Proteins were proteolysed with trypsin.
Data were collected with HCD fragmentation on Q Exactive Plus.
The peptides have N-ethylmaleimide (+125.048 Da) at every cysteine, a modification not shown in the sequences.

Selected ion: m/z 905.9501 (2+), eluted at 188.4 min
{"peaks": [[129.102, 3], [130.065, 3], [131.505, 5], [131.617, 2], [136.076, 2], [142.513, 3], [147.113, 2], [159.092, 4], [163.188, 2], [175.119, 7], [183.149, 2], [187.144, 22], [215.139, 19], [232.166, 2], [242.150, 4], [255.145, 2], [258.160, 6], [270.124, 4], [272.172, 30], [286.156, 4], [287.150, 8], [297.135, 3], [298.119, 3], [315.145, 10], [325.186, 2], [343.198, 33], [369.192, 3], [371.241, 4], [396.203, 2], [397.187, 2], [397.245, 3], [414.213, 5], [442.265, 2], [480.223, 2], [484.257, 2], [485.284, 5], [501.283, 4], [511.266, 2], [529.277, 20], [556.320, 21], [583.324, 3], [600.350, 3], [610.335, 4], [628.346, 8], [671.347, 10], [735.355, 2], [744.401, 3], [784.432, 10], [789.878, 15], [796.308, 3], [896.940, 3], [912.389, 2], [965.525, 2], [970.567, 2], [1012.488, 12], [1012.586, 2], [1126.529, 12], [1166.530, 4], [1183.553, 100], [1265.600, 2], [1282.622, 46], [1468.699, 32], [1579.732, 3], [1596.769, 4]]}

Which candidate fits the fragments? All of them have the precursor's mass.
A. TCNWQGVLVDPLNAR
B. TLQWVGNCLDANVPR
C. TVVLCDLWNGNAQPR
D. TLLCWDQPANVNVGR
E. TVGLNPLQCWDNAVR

Result: B, TLQWVGNCLDANVPR. Looking at matched b and y ions, we get 3 for A, 17 for B, 2 for C, 4 for D and 1 for E.

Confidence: 99%
Peaks accounted for: {"159.092": "imm. W", "175.119": "y1", "187.144": "a2", "215.139": "b2", "242.150": "LQ internal", "255.145": "y2-NH3", "258.160": "WV-CO internal", "272.172": "y2", "286.156": "WV internal", "287.150": "QW-CO internal", "315.145": "QW internal", "325.186": "b3-H2O", "343.198": "b3", "371.241": "y3", "414.213": "QWV internal", "485.284": "y4", "501.283": "a4", "511.266": "b4-H2O", "529.277": "b4", "556.320": "y5", "600.350": "a5", "610.335": "b5-H2O", "628.346": "b5", "671.347": "y6", "784.432": "y7", "789.878": "y13-H2O^2", "896.940": "parent-H2O^2", "1012.488": "y8", "1126.529": "y9", "1166.530": "y10-NH3", "1183.553": "y10", "1265.600": "y11-NH3", "1282.622": "y11", "1468.699": "y12", "1579.732": "y13-NH3", "1596.769": "y13"}